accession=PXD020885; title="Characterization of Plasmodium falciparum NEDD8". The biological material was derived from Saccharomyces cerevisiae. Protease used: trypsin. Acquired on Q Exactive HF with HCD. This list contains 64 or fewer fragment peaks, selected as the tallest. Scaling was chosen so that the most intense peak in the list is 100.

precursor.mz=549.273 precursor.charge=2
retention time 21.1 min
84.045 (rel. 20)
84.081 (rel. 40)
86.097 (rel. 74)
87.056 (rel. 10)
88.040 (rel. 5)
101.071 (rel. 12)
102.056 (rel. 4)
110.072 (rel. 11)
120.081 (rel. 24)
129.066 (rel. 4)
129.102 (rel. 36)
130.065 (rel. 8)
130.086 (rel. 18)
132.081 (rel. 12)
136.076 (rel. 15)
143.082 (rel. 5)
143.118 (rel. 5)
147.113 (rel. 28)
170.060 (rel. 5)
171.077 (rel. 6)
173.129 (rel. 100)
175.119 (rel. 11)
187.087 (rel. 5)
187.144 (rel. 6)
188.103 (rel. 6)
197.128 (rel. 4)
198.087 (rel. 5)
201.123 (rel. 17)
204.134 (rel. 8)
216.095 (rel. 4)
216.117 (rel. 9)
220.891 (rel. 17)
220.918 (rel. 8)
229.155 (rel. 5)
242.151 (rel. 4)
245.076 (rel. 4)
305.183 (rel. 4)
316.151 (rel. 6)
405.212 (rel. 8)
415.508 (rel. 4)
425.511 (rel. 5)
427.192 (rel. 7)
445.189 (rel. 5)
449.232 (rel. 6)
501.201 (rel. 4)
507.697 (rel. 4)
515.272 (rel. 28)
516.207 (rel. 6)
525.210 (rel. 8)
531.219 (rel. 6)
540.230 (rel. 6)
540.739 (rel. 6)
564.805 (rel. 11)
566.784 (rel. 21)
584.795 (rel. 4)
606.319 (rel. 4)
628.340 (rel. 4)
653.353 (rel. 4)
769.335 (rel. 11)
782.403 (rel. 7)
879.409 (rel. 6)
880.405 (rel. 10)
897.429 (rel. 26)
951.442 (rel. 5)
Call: none found